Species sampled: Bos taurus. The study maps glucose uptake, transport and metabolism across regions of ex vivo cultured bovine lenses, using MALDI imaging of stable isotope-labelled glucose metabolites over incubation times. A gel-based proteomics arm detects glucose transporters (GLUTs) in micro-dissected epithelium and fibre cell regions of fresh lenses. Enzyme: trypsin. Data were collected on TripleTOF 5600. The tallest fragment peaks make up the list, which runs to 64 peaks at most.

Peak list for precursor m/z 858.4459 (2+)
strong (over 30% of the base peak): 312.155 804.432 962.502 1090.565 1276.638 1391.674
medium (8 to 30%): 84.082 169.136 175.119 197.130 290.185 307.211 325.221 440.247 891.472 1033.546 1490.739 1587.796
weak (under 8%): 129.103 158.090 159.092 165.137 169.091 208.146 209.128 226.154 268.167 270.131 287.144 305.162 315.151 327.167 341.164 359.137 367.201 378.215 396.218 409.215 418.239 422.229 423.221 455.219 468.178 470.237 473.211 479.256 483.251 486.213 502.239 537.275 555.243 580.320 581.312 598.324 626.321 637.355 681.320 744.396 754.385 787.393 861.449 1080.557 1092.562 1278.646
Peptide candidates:
1) KPVDWGAASPAVQSFR [near certain]
PTMs: none
Error: -1.1 ppm
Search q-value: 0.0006
Protein match: Gamma-crystallin S (CRYGS, P06504)
Protein's organism: Bos taurus
Ion assignments: 175.119 [y1], 409.215 [y3], 537.275 [y4], 804.432 [y7], 891.472 [y8], 962.502 [y9], 1033.546 [y10], 1090.565 [y11], 1276.638 [y12], 1391.674 [y13], 1490.739 [y14], 1587.796 [y15], 226.154 [b2], 325.221 [b3], 440.247 [b4], 626.321 [b5], 754.385 [b7], 1080.557 [b11], 158.090 [y1-NH3], 305.162 [y2-NH3], 208.146 [b2-H2O], 209.128 [b2-NH3], 307.211 [b3-H2O], 423.221 [b4-NH3], 581.312 [b12-H2O^2], 197.130 [int. PV], 268.167 [int. PAV], 312.155 [int. PVD], 327.167 [int. AASP], 483.251 [int. PAVQS], 84.082 [imm. K-NH3], 159.092 [imm. W]